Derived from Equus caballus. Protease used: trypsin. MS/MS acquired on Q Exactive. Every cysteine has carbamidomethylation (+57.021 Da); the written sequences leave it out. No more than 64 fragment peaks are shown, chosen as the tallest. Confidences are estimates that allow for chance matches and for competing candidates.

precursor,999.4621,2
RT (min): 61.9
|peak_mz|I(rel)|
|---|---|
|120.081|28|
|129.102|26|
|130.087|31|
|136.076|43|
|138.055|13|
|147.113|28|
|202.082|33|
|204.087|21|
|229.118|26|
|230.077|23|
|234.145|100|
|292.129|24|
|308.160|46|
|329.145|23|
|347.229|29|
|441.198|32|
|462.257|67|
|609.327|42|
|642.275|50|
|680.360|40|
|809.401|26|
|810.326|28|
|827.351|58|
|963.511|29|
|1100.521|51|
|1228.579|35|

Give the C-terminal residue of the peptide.
Lysine [K].

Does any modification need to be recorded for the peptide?
Yep: cyclisation to pyroglutamate on the N-terminus.

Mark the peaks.
immonium F at 120.081, y1-H2O at 129.102, y1-NH3 at 130.087, immonium Y at 136.076, y1 at 147.113, int NS at 202.082, int ID at 229.118, int DN at 230.077, y2 at 234.145, int YQ at 292.129, b3-H2O at 308.160, int QEA at 329.145, y3 at 347.229, b4 at 441.198, y4 at 462.257, y5 at 609.327, b6 at 642.275, y6 at 680.360, y7 at 809.401, b8-NH3 at 810.326, b8 at 827.351, y9 at 1100.521, y11 at 1228.579

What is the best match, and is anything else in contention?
{"[Gln->pyro-Glu]-QTIDNSQGAYQEAFDISK": "very high, 99%"}

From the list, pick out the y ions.
y1, y2, y3, y4, y5, y6, y7, y9 and y11.

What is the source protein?
14-3-3 protein theta (YWHAQ, A0A9L0TKC7), residues 140 to 157 (other genes whose proteins hold it: 1).